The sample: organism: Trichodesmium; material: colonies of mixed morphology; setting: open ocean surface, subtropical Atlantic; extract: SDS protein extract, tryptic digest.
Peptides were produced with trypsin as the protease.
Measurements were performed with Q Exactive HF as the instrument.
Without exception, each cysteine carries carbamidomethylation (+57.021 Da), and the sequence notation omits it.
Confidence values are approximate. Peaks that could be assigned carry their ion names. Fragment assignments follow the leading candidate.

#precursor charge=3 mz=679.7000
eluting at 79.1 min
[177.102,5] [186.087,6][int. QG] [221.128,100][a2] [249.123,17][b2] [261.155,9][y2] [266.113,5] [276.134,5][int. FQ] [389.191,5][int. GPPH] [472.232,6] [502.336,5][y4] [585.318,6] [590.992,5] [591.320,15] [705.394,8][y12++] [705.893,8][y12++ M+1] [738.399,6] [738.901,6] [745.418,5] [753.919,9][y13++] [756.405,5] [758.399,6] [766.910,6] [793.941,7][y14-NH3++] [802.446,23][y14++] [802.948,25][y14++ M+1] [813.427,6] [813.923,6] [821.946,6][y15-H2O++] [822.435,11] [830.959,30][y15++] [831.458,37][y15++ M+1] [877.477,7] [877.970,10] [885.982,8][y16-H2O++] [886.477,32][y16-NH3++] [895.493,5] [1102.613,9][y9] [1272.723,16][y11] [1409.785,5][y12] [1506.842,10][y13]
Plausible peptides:
1. TFQGPPHGITVERDKLNK (confidence 99%)
Modifications: none; Molecular formula: C90H145N27O27; Monoisotopic mass: 2036.0803 Da; Explained intensity: 76%; Backbone bonds with an ion: 9 of 17; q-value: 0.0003; Precursor neutral mass: 2036.078 Da